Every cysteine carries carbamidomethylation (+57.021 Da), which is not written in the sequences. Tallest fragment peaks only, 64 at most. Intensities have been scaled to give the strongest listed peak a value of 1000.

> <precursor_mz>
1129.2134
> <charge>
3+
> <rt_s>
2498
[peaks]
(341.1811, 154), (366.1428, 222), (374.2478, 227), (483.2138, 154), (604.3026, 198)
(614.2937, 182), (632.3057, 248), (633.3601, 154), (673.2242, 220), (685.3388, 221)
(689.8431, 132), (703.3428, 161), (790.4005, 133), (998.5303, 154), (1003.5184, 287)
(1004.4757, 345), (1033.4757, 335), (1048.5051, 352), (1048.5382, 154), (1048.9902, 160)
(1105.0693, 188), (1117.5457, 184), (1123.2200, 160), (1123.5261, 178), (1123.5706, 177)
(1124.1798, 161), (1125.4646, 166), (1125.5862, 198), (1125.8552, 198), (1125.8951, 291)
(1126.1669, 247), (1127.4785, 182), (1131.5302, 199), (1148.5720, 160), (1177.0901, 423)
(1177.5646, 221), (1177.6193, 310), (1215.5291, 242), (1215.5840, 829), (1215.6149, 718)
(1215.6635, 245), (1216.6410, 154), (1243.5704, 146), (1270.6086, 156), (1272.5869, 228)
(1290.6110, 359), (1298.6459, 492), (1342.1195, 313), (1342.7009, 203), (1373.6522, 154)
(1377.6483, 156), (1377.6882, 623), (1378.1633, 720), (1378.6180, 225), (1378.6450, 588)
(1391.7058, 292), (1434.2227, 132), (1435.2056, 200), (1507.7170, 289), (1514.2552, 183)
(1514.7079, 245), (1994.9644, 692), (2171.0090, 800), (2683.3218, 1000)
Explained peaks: 1003.5184 is y8 | 1215.6149 is y10 | 1378.6450 is y11 | 689.8431 is y11^2 | 1507.7170 is y12 | 1994.9644 is y16 | 1048.5382 is y17^2 | 1105.0693 is y18^2 | 1148.5720 is y19^2 | 1177.0901 is y20^2 | 1298.6459 is y22^2 | 2683.3218 is y23 | 1377.6882 is y24^2 | 1434.2227 is y25^2 | 1514.2552 is y26^2 | 632.3057 is b6 | 703.3428 is b7 | 1033.4757 is b10 | 1290.6110 is b13 | 2171.0090 is b20 | 341.1811 is b4-H2O | 614.2937 is b6-H2O | 685.3388 is b7-H2O | 1272.5869 is b13-H2O | 1373.6522 is b14-H2O | 1123.2200 is precursor-H2O^3 | 1123.5261 is precursor-NH3^3
Ranking:
1) LGSTCLASGWGSITPVKYEYPDELQCVNLK, fairly high
Chemical formula: C150H233N37O48S2
Monoisotopic mass: 3384.6370 Da
Mass error: -5.5 ppm
Share of listed intensity explained: 51%
Bond coverage: 14 of 29
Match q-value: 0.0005
Stretches of unproven order: L1-T4, G9-W10, P15-Y18, P21-D22, E23-K30

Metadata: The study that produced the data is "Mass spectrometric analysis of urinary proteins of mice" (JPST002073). This sample is of Mus musculus origin. Mouse urinary proteins analysed by semiquantitative LC-MS/MS on a TripleTOF 5600. The sample: material: urine. The proteins underwent trypsin digestion. Measured on TripleTOF 5600.